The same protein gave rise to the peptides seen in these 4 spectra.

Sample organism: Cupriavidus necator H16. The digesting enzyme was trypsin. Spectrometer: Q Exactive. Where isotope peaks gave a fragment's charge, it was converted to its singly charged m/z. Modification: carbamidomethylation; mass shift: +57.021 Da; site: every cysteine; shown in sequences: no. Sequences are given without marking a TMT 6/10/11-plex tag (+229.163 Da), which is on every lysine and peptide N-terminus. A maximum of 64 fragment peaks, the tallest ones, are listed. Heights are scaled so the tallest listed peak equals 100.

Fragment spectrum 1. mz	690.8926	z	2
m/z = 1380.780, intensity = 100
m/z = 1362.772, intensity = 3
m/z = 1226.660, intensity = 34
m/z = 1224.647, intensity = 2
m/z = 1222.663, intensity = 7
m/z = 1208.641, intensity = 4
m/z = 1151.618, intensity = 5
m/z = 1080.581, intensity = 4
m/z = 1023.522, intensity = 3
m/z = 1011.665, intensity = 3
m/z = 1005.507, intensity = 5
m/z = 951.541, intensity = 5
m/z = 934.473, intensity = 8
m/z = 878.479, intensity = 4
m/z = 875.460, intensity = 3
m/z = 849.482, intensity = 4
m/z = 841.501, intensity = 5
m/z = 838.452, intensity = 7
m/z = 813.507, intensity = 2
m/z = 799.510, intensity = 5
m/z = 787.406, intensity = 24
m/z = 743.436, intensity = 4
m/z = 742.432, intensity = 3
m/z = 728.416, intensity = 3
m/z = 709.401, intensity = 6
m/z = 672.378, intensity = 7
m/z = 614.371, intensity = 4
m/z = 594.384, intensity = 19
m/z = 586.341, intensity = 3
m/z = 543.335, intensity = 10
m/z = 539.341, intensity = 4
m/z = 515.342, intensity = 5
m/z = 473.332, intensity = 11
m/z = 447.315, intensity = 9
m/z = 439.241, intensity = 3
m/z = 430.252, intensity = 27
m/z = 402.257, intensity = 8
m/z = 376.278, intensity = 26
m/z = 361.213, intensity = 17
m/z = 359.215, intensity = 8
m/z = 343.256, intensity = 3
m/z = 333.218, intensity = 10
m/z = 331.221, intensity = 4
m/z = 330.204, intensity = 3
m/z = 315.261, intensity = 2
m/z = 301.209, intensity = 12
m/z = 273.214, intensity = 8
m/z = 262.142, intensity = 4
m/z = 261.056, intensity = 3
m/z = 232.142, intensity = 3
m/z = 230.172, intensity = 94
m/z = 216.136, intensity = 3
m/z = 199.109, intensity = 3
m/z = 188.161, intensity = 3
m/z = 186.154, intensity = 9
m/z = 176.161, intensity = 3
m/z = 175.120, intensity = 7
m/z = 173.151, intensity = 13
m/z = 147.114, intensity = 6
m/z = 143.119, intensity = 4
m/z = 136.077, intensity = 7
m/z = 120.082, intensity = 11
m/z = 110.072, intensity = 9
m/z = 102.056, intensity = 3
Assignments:
| m/z | ion |
|---|---|
| 376.28 | y1 |
| 447.32 | y2 |
| 594.38 | y3 |
| 709.40 | y4 |
| 838.45 | y5 |
| 951.54 | y6 |
| 1080.58 | y7 |
| 301.21 | b1 |
| 430.25 | b2 |
| 543.34 | b3 |
| 672.38 | b4 |
| 787.41 | b5 |
| 934.47 | b6 |
| 1005.51 | b7 |
| 273.21 | a1 |
| 402.26 | a2 |
| 515.34 | a3 |
| 1380.78 | precursor |
| 102.06 | immonium E |
| 120.08 | immonium F |
| 230.17 | tag ion |
Sequences that fit:
1. AEIEDFAK (confidence 0.99)

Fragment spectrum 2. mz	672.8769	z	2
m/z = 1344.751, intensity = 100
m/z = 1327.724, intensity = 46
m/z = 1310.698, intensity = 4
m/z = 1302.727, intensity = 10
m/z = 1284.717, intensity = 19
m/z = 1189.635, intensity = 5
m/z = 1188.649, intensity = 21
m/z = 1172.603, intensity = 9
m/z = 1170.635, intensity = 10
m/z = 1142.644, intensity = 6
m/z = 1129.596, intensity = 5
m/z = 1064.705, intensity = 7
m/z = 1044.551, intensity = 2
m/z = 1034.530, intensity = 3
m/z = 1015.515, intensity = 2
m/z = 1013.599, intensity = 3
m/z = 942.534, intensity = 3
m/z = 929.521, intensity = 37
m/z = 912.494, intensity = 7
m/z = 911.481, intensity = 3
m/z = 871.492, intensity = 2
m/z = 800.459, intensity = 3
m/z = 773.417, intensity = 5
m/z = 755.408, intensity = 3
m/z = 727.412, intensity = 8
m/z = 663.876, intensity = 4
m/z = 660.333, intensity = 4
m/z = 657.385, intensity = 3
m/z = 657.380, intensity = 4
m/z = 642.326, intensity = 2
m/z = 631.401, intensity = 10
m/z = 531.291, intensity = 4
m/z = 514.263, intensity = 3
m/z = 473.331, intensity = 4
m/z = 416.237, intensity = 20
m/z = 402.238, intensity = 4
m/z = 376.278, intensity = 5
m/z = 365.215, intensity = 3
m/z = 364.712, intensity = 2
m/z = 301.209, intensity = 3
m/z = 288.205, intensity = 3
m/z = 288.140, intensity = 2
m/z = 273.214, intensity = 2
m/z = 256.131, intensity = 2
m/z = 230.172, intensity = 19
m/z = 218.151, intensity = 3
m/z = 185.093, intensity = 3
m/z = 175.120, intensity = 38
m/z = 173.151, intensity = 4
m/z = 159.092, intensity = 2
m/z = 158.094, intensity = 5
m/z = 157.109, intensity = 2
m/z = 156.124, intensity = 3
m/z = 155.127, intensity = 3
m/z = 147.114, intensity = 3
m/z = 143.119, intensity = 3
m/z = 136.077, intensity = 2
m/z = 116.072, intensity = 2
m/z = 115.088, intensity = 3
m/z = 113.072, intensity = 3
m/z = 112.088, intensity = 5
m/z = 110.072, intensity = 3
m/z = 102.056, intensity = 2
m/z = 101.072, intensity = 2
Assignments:
| m/z | ion |
|---|---|
| 175.12 | y1 |
| 531.29 | y4 |
| 660.33 | y5 |
| 929.52 | y7 |
| 1044.55 | y8 |
| 301.21 | b1 |
| 416.24 | b2 |
| 1170.64 | b8 |
| 157.11 | y1-H2O |
| 158.09 | y1-NH3 |
| 514.26 | y4-NH3 |
| 642.33 | y5-H2O |
| 912.49 | y7-NH3 |
| 911.48 | b6-NH3 |
| 273.21 | a1 |
| 1142.64 | a8 |
| 663.88 | precursor-H2O++ |
| 1344.75 | precursor |
| 102.06 | immonium E |
| 112.09 | immonium R-NH3 |
| 230.17 | tag ion |
Sequences that fit:
1. ADIRENLER (confidence 0.99)

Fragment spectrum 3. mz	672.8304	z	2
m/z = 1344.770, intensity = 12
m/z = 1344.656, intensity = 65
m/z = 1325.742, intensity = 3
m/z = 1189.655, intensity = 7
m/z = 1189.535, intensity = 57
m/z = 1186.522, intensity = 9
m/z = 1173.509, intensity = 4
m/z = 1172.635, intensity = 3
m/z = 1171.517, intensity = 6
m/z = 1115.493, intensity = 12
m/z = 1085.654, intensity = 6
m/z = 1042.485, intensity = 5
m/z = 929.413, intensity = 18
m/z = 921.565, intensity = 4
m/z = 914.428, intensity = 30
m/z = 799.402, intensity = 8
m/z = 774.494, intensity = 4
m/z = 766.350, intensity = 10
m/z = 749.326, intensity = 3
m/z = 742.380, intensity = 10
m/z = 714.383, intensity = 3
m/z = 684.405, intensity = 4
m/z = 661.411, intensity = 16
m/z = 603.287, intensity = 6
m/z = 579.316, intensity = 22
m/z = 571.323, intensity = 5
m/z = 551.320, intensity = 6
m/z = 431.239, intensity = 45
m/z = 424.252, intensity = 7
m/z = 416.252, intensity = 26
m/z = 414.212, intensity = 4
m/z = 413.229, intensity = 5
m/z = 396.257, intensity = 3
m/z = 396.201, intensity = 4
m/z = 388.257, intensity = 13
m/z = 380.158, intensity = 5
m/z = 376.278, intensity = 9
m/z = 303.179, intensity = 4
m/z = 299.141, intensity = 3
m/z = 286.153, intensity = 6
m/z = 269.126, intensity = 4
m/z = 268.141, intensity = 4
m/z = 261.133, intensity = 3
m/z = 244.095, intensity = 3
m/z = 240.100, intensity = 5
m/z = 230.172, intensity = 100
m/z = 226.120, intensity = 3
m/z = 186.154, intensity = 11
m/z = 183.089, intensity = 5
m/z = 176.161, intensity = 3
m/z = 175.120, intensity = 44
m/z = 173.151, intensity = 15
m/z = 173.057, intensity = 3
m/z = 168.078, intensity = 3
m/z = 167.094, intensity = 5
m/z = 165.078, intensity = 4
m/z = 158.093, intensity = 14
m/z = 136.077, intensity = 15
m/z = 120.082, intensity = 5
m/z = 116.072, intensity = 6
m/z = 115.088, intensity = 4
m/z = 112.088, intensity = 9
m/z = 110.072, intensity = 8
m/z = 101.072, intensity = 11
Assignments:
| m/z | ion |
|---|---|
| 175.12 | y1 |
| 303.18 | y2 |
| 431.24 | y3 |
| 603.29 | y5 |
| 766.35 | y6 |
| 929.41 | y7 |
| 416.25 | b1 |
| 579.32 | b2 |
| 742.38 | b3 |
| 799.40 | b4 |
| 914.43 | b5 |
| 1042.49 | b6 |
| 158.09 | y1-NH3 |
| 286.15 | y2-NH3 |
| 413.23 | y3-H2O |
| 414.21 | y3-NH3 |
| 749.33 | y6-NH3 |
| 388.26 | a1 |
| 551.32 | a2 |
| 714.38 | a3 |
| 1344.66 | precursor |
| 101.07 | immonium Q |
| 112.09 | immonium R-NH3 |
| 136.08 | immonium Y |
| 230.17 | tag ion |
Sequences that fit:
1. WYYGDQQR (confidence 0.99)

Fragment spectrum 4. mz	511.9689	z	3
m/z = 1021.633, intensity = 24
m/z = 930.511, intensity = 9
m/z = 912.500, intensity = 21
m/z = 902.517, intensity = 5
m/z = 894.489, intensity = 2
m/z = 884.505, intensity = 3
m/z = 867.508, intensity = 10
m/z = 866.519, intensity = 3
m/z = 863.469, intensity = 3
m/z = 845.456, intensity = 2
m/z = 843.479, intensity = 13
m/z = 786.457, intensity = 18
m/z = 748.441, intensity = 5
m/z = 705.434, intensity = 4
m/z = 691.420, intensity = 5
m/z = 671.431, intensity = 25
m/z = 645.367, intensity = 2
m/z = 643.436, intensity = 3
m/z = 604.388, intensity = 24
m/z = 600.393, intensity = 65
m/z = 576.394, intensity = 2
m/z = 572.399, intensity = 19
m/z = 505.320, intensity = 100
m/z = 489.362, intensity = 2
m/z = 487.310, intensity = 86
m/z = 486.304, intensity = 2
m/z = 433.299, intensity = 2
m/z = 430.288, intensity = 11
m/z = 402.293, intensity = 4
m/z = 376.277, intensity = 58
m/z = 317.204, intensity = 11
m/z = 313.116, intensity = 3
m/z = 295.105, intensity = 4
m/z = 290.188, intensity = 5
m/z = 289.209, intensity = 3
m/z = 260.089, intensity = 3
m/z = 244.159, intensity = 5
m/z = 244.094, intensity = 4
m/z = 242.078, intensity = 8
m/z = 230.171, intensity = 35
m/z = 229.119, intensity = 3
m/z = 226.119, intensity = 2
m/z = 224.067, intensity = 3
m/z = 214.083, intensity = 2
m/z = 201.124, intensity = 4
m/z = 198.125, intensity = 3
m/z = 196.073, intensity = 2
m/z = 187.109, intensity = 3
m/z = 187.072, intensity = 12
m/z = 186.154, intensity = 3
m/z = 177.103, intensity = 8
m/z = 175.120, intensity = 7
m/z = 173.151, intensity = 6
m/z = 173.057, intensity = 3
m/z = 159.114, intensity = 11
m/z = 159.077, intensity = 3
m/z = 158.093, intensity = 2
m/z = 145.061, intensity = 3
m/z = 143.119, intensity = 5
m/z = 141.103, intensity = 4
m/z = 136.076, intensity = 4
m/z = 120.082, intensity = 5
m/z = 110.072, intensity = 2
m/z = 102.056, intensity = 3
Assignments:
| m/z | ion |
|---|---|
| 376.28 | y1 |
| 505.32 | y2 |
| 604.39 | y3 |
| 691.42 | y4 |
| 748.44 | y5 |
| 863.47 | y6 |
| 317.20 | b1 |
| 430.29 | b2 |
| 487.31 | b3 |
| 600.39 | b4 |
| 671.43 | b5 |
| 786.46 | b6 |
| 843.48 | b7 |
| 930.51 | b8 |
| 244.16 | y2-H2O++ |
| 845.46 | y6-H2O |
| 912.50 | b8-H2O |
| 289.21 | a1 |
| 402.29 | a2 |
| 572.40 | a4 |
| 643.44 | a5 |
| 902.52 | a8 |
| 145.06 | int GS |
| 159.08 | int AD-CO |
| 159.11 | int SV-CO |
| 173.06 | int DG |
| 187.07 | int AD |
| 187.11 | int SV |
| 201.12 | int VE-CO |
| 229.12 | int VE |
| 242.08 | int DGS-H2O |
| 244.09 | int ADG |
| 260.09 | int DGS |
| 102.06 | immonium E |
| 230.17 | tag ion |
Sequences that fit:
1. SLGIADGSVEK (confidence 0.99)

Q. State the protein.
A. Trigger factor (tig, Q0KBK5).

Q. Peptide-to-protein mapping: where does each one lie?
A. SLGIADGSVEK (267-277), ADIRENLER (280-288), AEIEDFAK (384-391), WYYGDQQR (402-409).

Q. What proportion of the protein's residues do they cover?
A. In residues: 36 of 451, or 8%.